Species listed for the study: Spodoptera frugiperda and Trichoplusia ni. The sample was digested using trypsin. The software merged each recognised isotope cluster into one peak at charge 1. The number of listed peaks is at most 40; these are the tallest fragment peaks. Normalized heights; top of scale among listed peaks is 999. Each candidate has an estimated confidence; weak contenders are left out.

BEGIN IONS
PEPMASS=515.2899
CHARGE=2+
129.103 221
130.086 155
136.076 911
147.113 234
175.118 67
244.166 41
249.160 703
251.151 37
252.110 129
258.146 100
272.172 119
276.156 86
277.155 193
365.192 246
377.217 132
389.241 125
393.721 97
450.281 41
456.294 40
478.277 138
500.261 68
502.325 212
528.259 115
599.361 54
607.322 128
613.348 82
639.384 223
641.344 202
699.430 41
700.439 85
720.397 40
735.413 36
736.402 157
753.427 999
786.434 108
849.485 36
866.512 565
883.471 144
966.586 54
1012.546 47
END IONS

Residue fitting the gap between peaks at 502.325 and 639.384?
The difference is 137.059, which corresponds to histidine (H), residue mass 137.059.

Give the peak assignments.
ion	m/z
y1+ +K	147.113
y2+ +E	276.156
y3+ +L	389.241
y4+ +L	502.325
y5+ +H	639.384
y6+ +N	753.427
y6++	377.217
y7+ +L	866.512
b2+ +YL	277.155
b4+ +NH	528.259
b5+ +L	641.344
b7+ +LE	883.471
y1-H2O+	129.103
y1-NH3+	130.086
y2-H2O+	258.146
y6-H2O+	735.413
y7-NH3+	849.485
a2+	249.160
a4+	500.261
a5+	613.348
int(HL)	251.151
int(NH)	252.110
int(LNH)	365.192
int(LNHL)	478.277
imm. Y	136.076

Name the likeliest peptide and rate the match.
YLNHLLEK (99%)

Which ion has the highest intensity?
m/z 753.427 is assigned as y6+, that is, the last 6 residues (NHLLEK), charge 1+.

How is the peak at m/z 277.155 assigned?
The ion observed at m/z 277.155 is b2+. It represents the first 2 residues (YL), charge 1+.

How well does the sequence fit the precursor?
Theory gives m/z 515.2900; the error is then -0.2 ppm.

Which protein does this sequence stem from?
Ragulator complex protein LAMTOR3 homolog (LOC118271993, A0A2H1WSZ5, Spodoptera frugiperda), residues 8 to 15; the same sequence is also encoded elsewhere (other genes: 1).